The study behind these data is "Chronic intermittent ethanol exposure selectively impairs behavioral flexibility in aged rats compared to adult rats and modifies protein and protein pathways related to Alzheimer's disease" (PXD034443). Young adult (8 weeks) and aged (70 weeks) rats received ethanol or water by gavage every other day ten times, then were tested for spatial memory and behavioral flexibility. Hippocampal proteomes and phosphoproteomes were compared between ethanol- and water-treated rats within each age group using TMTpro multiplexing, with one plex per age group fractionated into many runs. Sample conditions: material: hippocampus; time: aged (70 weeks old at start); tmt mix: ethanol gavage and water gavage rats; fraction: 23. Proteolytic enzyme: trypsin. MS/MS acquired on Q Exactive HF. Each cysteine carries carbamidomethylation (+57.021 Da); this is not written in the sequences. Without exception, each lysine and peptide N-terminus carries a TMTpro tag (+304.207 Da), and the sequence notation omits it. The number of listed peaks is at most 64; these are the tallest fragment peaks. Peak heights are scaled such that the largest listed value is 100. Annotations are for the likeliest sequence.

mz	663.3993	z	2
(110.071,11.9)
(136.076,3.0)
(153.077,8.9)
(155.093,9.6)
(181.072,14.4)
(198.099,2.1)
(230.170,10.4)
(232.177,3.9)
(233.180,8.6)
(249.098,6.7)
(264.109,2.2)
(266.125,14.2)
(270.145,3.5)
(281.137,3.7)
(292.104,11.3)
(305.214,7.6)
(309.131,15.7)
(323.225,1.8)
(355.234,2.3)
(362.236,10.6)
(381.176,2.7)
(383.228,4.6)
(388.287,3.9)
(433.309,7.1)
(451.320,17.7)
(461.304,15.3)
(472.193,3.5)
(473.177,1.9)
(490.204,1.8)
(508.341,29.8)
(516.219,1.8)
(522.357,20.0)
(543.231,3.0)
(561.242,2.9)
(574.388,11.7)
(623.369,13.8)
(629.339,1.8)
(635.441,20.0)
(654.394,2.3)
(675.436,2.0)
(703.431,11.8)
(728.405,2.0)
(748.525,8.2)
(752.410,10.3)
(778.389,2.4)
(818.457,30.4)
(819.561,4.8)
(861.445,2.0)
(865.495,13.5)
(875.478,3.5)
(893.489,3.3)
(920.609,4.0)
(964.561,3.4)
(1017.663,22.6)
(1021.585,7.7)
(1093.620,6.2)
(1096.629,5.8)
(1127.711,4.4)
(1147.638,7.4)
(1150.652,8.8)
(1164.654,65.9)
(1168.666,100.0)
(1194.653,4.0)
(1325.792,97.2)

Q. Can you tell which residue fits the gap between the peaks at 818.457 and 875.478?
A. They sit 57.021 apart, and that matches glycine (G) (residue mass 57.021).

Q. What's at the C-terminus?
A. K = lysine.

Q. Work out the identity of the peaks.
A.
1325.79 → prec
818.46 → b5
508.34 → y2
451.32 → y1
461.30 → b2
623.37 → y3
865.50 → y5
703.43 → b4
574.39 → b3
362.24 → b1
752.41 → y4
305.21 → intact tag
433.31 → a2
875.48 → b6
964.56 → y6
654.39 → prec-H2O 2+
675.44 → a4

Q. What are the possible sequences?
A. GVLEDGK
Confidence in the match: very high

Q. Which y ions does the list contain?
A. y1, y2, y3, y4, y5 and y6.

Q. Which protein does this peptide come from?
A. Disks large-associated protein 4 (Dlgap4, P97839), residues 172 to 178.

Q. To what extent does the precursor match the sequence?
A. Calculated m/z: 663.3997; error: -0.5 ppm.

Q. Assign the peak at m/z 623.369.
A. The ion observed at m/z 623.369 is y3. It represents the last 3 residues (DGK), charge 1+.